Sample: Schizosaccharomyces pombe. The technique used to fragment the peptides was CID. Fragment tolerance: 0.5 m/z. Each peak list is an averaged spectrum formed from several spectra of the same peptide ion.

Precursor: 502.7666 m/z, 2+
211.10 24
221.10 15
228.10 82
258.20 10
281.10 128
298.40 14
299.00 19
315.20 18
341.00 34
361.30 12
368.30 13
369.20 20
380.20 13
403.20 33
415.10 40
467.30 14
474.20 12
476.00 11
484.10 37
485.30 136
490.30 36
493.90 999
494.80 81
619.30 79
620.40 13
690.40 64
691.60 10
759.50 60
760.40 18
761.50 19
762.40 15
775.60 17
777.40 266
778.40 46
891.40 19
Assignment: LNSAEETLK
Posterior probability: 0.99
PTMs: none; Elemental formula: C42H73N11O17; Calculated monoisotopic mass: 1003.5186 Da; Share of listed intensity explained: 70%; From protein: Probable prefoldin subunit 3 (SPAC3H8.07c, Q10143); Residues: 125-133; Taxon: Schizosaccharomyces pombe; Order taken from the database: L1-N2, E6-K9
Annotation:
490.30  y4+
619.30  y5+
690.40  y6+
777.40  y7+
228.10  b2+
759.50  y7-H2O+
211.10  b2-NH3+
369.20  b4-NH3+
493.90  parent-H2O++
620.40  y5+ isotope
691.60  y6+ isotope
778.40  y7+ isotope